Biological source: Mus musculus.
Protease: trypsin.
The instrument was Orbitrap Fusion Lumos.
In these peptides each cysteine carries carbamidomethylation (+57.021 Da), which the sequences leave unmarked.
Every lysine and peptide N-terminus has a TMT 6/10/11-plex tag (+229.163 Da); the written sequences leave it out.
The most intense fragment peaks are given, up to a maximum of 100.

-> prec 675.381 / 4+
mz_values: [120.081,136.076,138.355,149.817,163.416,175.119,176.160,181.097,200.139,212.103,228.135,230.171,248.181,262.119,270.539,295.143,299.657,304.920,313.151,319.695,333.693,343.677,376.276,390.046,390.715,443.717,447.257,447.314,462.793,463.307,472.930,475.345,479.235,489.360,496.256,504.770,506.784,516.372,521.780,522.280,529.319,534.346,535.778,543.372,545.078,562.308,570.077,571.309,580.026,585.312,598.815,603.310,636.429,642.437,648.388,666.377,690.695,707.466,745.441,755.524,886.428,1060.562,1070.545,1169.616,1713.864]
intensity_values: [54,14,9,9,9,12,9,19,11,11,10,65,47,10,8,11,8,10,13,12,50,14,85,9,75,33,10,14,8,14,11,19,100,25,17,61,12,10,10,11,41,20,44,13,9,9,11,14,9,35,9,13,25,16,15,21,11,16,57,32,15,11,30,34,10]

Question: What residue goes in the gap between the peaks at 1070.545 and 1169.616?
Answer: Measured gap 99.071 versus residue mass 99.068: a match to valine (V).

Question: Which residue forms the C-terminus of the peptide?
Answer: K (lysine).

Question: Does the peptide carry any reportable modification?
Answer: The answer is no.

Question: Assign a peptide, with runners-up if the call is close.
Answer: FDHGAEAIVPTLFNLVPNSAK (0.99)

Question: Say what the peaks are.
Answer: 120.081 (imm(F)); 230.171 (whole tag); 343.677 (b4 2+); 376.276 (y1); 443.717 (b6 2+); 447.314 (y2); 479.235 (b7 2+); 534.346 (y3); 535.778 (b8 2+); 585.312 (b9 2+); 648.388 (y4); 745.441 (y5); 886.428 (b6); 1070.545 (b8); 1169.616 (b9)

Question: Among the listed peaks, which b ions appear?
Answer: b4, b6, b7, b8 and b9.

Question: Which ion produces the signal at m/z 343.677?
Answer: The ion b4 2+ gives the peak at m/z 343.677; it corresponds to the first 4 residues (FDHG), charge 2+.

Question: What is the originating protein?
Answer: CLIP-associating protein 2 (Clasp2, Q8BRT1), residues 177 to 197.